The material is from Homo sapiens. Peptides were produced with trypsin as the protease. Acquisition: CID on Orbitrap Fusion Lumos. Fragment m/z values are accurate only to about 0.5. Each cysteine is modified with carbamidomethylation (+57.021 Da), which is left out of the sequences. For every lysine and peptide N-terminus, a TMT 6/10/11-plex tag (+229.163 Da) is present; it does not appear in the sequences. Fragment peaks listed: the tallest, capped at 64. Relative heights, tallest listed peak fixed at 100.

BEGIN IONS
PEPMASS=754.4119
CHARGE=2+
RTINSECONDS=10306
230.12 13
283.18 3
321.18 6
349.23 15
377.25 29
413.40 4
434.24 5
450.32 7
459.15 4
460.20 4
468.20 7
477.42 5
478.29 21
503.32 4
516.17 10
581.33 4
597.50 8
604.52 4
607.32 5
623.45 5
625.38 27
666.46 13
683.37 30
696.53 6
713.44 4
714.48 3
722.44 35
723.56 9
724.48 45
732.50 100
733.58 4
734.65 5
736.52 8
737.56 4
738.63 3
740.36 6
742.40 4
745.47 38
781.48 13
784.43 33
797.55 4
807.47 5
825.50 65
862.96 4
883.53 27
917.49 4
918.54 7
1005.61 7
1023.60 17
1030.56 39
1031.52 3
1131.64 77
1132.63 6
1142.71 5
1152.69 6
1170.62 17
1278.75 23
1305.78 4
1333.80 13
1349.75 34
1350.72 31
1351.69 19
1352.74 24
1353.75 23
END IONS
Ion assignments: 683.37 is y5, 784.43 is y6 +T, 883.53 is y7 +V, 1030.56 is y8 +F, 516.17 is y8 2+, 1131.64 is y9 +T, 377.25 is b1 +F, 478.29 is b2 +T, 625.38 is b3 +F, 724.48 is b4 +V, 825.50 is b5 +T, 1023.60 is b7 +PT, 1170.62 is b8 +F, 1333.80 is b9 +Y, 321.18 is y2-NH3, 468.20 is y3-NH3, 460.20 is b2-H2O, 607.32 is b3-H2O, 807.47 is b5-H2O, 1005.61 is b7-H2O, 1152.69 is b8-H2O, 349.23 is a1, 450.32 is a2, 597.50 is a3, 696.53 is a4, 797.55 is a5, 1142.71 is a8, 1305.78 is a9, 745.47 is precursor-H2O 2+, 1031.52 is y8 isotope, 1132.63 is y9 isotope
Rank 1: FTFVTPTFYR (firm)
Modified residues: only the fixed ones
Elemental formula: C72[13C]4H107N14[15N]O17
Monoisotopic mass: 1506.8074 Da
Mass error: +1.2 ppm
Explained intensity: 58%
Bond coverage: 8 of 9
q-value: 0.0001
Observed mass: 1506.809 Da
Residues whose order the peaks leave open: P6-T7